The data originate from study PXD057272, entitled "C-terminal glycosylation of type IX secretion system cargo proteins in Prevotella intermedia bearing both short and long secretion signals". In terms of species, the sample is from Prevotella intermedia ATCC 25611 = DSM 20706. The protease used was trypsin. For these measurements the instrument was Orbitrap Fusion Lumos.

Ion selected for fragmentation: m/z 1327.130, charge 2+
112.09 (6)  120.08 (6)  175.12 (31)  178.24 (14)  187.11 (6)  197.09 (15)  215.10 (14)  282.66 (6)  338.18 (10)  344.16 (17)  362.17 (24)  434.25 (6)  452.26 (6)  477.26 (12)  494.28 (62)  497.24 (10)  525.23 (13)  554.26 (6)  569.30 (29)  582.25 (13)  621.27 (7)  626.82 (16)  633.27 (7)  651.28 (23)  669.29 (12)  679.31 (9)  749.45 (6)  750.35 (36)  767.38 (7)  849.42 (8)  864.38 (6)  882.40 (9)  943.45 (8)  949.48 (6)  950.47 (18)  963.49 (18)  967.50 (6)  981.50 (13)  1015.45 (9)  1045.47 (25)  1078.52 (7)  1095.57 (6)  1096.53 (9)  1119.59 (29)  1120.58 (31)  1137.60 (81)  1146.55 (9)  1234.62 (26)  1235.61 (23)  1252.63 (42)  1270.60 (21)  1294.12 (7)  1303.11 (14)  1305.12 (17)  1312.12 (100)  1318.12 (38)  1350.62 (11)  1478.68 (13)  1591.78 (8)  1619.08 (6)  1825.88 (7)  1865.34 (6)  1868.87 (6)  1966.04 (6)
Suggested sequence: (+26.02)-STFYGSVNYLQDDGITVASDYRR [good]
Monoisotopic mass: 2652.2456 Da | Share of listed intensity explained: 71% | Cleavages seen: 15 of 22 | Precursor neutral mass: 2652.245 Da | Order taken from the database: L10-D12, G14-I15, T16-V17, A18-D20, Y21-R22
Fragment annotation:
* 112.09 = immonium R-NH3
* 120.08 = immonium F
* 175.12 = y1
* 187.11 = a2
* 197.09 = b2-H2O
* 215.10 = b2
* 344.16 = b3-H2O
* 362.17 = b3
* 477.26 = y3-NH3
* 494.28 = y3
* 497.24 = a4
* 525.23 = b4
* 554.26 = a5
* 582.25 = b5
* 626.82 = y11++
* 651.28 = b6-H2O
* 669.29 = b6
* 679.31 = y5-NH3
* 750.35 = b7-H2O
* 767.38 = y6
* 849.42 = y7-NH3
* 864.38 = b8-H2O
* 882.40 = b8
* 943.45 = y16++
* 949.48 = y8-H2O
* 950.47 = y8-NH3
* 967.50 = y8
* 1045.47 = b9
* 1119.59 = y10-H2O
* 1120.58 = y10-NH3
* 1137.60 = y10
* 1146.55 = y20++
* 1234.62 = y11-H2O
* 1235.61 = y11-NH3
* 1252.63 = y11
* 1270.60 = y22++
* 1318.12 = precursor-H2O++
* 1350.62 = y12-NH3
* 1478.68 = y13-NH3
* 1591.78 = y14-NH3
* 1868.87 = b17-H2O